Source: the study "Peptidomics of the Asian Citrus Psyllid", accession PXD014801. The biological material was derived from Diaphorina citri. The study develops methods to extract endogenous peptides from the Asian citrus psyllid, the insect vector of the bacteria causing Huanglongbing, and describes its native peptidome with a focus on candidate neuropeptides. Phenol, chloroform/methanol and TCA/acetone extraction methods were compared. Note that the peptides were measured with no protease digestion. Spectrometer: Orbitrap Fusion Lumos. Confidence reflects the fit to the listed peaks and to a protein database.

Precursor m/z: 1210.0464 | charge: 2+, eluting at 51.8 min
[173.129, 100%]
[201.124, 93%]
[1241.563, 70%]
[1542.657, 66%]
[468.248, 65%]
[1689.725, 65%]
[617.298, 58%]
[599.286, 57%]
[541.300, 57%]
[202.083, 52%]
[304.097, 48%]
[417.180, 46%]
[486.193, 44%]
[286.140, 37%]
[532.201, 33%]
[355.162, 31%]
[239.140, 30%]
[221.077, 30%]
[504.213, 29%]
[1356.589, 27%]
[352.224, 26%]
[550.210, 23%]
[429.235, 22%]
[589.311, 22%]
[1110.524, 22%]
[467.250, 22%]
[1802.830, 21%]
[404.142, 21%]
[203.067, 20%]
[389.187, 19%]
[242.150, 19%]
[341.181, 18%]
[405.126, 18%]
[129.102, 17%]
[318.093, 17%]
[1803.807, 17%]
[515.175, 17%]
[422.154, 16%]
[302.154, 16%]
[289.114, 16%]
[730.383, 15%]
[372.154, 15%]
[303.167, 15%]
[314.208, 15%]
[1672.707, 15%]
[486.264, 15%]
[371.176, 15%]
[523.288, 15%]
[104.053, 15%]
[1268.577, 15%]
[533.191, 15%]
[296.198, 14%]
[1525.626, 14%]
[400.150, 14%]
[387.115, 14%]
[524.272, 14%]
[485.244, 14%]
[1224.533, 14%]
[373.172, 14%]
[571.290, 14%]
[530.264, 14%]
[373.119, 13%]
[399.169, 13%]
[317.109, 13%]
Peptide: SLLDGMIFGEDMRQYLQSNSD
Confidence: 99%
Precursor mass error: -2.0 ppm; Bonds covered: 12 of 20; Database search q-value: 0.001; Precursor neutral mass: 2418.078 Da
Ion assignments:
- 104.053: imm M
- 173.129: a_2
- 201.124: b_2
- 202.083: internal SN
- 203.067: y_2-H2O
- 221.077: y_2
- 242.150: internal LQ
- 286.140: internal LDG
- 289.114: internal SNS
- 296.198: b_3-H2O
- 302.154: internal GMI
- 304.097: internal DGM
- 314.208: b_3
- 317.109: y_3-H2O
- 318.093: y_3-NH3
- 404.142: y_4-H2O
- 405.126: y_4-NH3
- 417.180: internal LDGM
- 422.154: y_4
- 429.235: b_4
- 468.248: b_5-H2O
- 532.201: y_5-H2O
- 533.191: y_5-NH3
- 550.210: y_5
- 599.286: b_6-H2O
- 617.298: b_6
- 730.383: b_7
- 1110.524: y_9
- 1224.533: y_10-NH3
- 1241.563: y_10
- 1356.589: y_11
- 1525.626: y_13-NH3
- 1542.657: y_13
- 1672.707: y_14-NH3
- 1689.725: y_14